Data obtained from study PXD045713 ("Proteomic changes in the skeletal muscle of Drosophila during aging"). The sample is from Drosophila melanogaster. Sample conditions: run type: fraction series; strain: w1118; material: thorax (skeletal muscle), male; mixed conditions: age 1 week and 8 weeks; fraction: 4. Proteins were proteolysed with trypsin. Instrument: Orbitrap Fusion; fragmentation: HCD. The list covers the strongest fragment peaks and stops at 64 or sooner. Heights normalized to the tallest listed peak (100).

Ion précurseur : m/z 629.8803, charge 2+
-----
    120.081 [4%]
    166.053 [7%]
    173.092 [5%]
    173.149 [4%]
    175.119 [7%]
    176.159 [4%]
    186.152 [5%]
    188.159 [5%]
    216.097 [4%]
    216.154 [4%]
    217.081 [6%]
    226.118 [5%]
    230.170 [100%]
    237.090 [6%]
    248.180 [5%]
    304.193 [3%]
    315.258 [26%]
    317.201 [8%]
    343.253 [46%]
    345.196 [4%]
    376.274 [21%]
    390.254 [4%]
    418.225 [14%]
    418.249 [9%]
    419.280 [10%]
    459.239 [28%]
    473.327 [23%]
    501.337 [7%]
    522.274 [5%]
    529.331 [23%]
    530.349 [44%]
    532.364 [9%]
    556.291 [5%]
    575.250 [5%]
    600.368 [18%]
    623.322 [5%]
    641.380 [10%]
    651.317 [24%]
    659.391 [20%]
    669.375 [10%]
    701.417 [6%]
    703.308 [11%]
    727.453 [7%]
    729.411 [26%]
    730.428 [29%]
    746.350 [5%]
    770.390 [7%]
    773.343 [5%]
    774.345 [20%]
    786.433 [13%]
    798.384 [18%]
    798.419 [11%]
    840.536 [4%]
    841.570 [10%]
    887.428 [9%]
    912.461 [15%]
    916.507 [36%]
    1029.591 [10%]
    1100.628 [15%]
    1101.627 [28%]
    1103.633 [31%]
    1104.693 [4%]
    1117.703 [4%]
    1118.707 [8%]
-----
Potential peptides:
1. [TMT6plex]-LWAEGPK[TMT6plex], probability 0.99
Modified residues: a TMT 6/10/11-plex tag on the N-terminus and a TMT 6/10/11-plex tag on K7 | Calculated mass: 1257.7487 Da | Share of listed intensity explained: 50% | Bonds covered: 6 of 6 | Measured neutral mass: 1257.746 Da | Residues the ladder does not order: none
Peak assignments:
* 230.170 = intact tag
* 343.253 = b1
* 530.349 = y3
* 916.507 = y6
* 730.428 = y5
* 315.258 = a1
* 729.411 = b4
* 473.327 = y2
* 529.331 = b2
* 376.274 = y1
* 659.391 = y4
* 600.368 = b3
* 786.433 = b5
* 641.380 = y4-18
* 501.337 = a2
* 701.417 = a4